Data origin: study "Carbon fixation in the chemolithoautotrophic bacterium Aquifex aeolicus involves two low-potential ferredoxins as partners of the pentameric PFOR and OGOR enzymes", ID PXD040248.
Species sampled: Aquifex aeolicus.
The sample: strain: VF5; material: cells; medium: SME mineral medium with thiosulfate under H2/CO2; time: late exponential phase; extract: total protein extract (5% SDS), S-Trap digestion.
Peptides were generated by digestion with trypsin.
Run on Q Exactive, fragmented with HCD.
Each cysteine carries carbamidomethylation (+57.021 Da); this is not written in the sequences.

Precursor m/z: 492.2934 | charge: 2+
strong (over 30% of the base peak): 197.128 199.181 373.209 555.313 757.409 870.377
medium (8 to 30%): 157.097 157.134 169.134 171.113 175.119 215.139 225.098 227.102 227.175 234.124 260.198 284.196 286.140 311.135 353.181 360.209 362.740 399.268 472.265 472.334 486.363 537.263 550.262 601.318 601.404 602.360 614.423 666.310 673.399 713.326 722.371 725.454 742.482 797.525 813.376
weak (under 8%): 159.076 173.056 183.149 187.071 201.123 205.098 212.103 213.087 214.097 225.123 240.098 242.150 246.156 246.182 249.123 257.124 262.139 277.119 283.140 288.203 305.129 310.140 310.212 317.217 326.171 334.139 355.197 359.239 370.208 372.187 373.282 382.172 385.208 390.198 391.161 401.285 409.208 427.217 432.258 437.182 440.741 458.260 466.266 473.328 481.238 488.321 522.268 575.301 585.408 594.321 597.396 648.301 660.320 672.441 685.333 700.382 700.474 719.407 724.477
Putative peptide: LLGVEVPEK
Confidence: 0.95
Formula: C45H78N10O14 | Theoretical neutral mass: 982.5699 Da | Mass error: +2.4 ppm | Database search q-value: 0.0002 | Protein: NADH-quinone oxidoreductase subunit C/D 2 (nuoC2, O67335) | Residues: 277-285 | Species: Aquifex aeolicus | Measured neutral mass: 982.572 Da | Residues the ladder does not order: E5-V6, P7-K9
Interpreted peaks:
mz,ion
199.181,a(2)
227.175,b(2)
284.196,b(3)
286.140,internal-GVE
326.171,internal-EVP
355.197,y(3)-H2O
373.209,y(3)
385.208,internal-GVEV
601.318,y(5)
700.382,y(6)
757.409,y(7)
Likely interfering peptide: SHPDIYPIPPDVK, 3+, precursor 493.26. Ions: b(2) 225.098, y(2) 246.182, y(4) 458.260, b(5) 550.262, y(5) 555.313, b(6) 713.326